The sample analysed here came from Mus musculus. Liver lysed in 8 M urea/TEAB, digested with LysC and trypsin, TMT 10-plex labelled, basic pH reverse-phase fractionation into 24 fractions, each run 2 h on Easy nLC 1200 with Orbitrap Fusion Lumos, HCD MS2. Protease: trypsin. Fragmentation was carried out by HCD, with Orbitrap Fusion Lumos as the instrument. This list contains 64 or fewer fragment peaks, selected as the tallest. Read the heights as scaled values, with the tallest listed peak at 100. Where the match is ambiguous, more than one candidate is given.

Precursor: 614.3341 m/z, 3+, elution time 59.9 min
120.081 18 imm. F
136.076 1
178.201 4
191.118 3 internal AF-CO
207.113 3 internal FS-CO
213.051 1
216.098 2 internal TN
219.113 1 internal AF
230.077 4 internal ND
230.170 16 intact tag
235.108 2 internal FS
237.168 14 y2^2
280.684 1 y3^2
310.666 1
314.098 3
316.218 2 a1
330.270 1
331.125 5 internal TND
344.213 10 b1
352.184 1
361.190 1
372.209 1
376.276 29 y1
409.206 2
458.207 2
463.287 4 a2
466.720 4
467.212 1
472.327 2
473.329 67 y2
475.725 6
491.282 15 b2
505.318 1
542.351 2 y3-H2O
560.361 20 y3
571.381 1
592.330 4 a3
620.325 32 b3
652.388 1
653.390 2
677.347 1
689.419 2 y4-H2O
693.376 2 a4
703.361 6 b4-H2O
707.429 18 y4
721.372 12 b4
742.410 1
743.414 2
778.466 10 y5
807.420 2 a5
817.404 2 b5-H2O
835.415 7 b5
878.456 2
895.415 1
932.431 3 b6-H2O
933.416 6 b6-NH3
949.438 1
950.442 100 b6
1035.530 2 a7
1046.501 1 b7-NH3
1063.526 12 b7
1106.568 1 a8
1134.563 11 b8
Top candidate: [TMT6plex]-NFETNDLAFSPK[TMT6plex]
Match confidence: near certain, 99%
Mods: a TMT 6/10/11-plex tag on the N-terminus and a TMT 6/10/11-plex tag on K12; Elemental formula: C78[13C]8H131N17[15N]2O25; Calculated monoisotopic mass: 1839.9773 Da; Error: +1.7 ppm; Matched intensity: 91%; Protein: 2-Hydroxyacid oxidase 1 (Hao1, Q9WU19); Protein positions: 185-196; Protein's organism: Mus musculus; Measured neutral mass: 1839.980 Da; Order taken from the database: none